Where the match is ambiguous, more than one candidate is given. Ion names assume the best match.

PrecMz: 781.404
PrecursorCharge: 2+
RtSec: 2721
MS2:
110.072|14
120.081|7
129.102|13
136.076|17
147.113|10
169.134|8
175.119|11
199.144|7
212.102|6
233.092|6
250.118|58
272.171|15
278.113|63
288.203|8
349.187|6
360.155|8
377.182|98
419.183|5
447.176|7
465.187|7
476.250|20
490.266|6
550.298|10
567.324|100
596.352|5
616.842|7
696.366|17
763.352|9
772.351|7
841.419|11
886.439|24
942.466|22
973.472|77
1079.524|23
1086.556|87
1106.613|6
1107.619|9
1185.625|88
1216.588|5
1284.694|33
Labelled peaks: y1+ 175.12, y2+ 272.17, y5+ 567.32, y6+ 696.37, y7+ 886.44, y8+ 973.47, y9+ 1086.56, y10+ 1185.63, y11+ 1284.69, b2+ 278.11, b3+ 377.18, b4+ 476.25, y5-NH3+ 550.30, b3-NH3+ 360.16, a2+ 250.12, a3+ 349.19, internal-VV 199.14, internal-VLSW(+3.99) 490.27, Imm-Y 136.08
Putative peptide: NYVVLSW(+3.99)EPPTPR [90%]
PTMs: oxidation to kynurenine on W7; Elemental formula: C72H108N18O21; Explained intensity: 79%; Backbone bonds with an ion: 9 of 12; Protein: Myomesin-2 (MYOM2, P54296); Residues: 525-537; Species: Homo sapiens; Precursor neutral mass: 1560.793 Da; Order not shown by the fragments: N1-Y2, P9-T11

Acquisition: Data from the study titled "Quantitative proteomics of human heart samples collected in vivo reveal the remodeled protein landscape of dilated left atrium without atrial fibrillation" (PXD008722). The specimen is from Homo sapiens. Digestion was done with trypsin. Acquisition: HCD on Q Exactive.